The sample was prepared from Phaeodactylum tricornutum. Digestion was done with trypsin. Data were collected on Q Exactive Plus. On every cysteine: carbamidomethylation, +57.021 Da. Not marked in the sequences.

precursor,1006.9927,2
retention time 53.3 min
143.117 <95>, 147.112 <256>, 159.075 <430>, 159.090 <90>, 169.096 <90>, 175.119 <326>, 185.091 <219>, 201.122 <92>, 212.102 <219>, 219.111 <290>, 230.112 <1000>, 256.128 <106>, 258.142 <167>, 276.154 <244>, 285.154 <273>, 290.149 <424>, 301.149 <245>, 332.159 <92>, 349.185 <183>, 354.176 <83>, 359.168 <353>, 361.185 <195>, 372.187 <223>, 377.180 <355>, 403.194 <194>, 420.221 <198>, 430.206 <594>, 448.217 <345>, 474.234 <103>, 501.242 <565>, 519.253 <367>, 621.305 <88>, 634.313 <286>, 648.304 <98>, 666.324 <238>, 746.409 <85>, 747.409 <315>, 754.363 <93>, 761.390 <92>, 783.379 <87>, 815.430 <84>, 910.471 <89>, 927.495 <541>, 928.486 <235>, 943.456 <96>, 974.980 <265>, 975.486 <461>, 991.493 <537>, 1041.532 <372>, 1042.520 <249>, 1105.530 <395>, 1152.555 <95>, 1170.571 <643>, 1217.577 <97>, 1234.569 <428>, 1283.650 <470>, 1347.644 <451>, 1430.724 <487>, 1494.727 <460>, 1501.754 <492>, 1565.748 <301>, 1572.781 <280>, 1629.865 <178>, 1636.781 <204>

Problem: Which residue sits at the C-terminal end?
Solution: K = lysine.

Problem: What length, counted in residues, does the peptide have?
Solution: Residues: 18.

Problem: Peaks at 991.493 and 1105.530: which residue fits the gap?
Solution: That is a gap of 114.037, so it matches asparagine (N) (residue mass 114.043).

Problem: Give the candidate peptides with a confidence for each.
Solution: SAAFAAFLENPM(+15.99)ISRDEK
Probability: 99%

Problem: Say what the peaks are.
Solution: 147.112 = y(1), 159.075 = b(2), 201.122 = IS internal, 212.102 = b(3)-H2O, 219.111 = AF internal, 230.112 = b(3), 258.142 = y(2)-H2O, 276.154 = y(2), 290.149 = AAF internal, 349.185 = a(4), 359.168 = b(4)-H2O, 361.185 = AAFA internal, 377.180 = b(4), 420.221 = a(5), 430.206 = b(5)-H2O, 448.217 = b(5), 501.242 = b(6)-H2O, 519.253 = b(6), 634.313 = y(5), 648.304 = b(7)-H2O, 666.324 = b(7), 761.390 = b(8)-H2O, 783.379 = y(13)^2, 974.980 = p-CH4SO^2, 975.486 = p-CH4SO^2 isotope, 991.493 = y(8), 1041.532 = y(9)-CH4SO, 1105.530 = y(9), 1170.571 = y(10)-CH4SO, 1234.569 = y(10), 1283.650 = y(11)-CH4SO, 1347.644 = y(11), 1430.724 = y(12)-CH4SO, 1494.727 = y(12), 1501.754 = y(13)-CH4SO, 1565.748 = y(13), 1636.781 = y(14)

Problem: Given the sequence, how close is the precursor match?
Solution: Calculation gives m/z 1006.9909, hence an error of +1.7 ppm.

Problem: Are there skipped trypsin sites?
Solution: The peptide has 1, after R15.

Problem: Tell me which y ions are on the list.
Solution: y1, y2, y5, y8, y9, y10, y11, y12, y13 and y14.

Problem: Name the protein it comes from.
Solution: ATP synthase subunit O, mitochondrial (PTTT1_LOCUS46706, A0A8J9SHL9), residues 83 to 100.